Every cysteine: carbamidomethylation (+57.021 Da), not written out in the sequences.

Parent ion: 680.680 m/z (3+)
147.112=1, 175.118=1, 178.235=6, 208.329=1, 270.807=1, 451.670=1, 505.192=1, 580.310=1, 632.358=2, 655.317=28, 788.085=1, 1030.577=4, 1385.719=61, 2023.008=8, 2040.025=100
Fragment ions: {"y1": 175.118, "y5": 632.358, "y8": 1030.577, "y9²⁺": 580.310, "y11": 1385.719, "b6": 655.317, "p": 2040.025}
Proposed peptide: RAQSPDPEEERLPVFNR
Match confidence: highly likely, 90%
Formula: C87H138N28O29
Cleavages seen: 5 of 16
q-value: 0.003
From protein: Protein TIS11 isoform X1 (LOC113496199, A0A7E5VS77)
Species: Trichoplusia ni
Residues whose order the peaks leave open: R1-D6, P7-E8, E10-L12, P13-N16

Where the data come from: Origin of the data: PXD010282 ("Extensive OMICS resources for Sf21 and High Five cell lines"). The study's record names Spodoptera frugiperda and Trichoplusia ni. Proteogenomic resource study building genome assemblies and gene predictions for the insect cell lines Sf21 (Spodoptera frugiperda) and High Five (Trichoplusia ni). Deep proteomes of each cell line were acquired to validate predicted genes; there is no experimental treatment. Conditions of this sample: strain: High Five; material: cells; extract: tryptic peptides, high pH reversed-phase prefractionated; method: MaxQuant Andromeda peak list, HCD FTMS. Enzyme used for proteolysis: trypsin. Note that fragments of known charge are reported as if singly charged.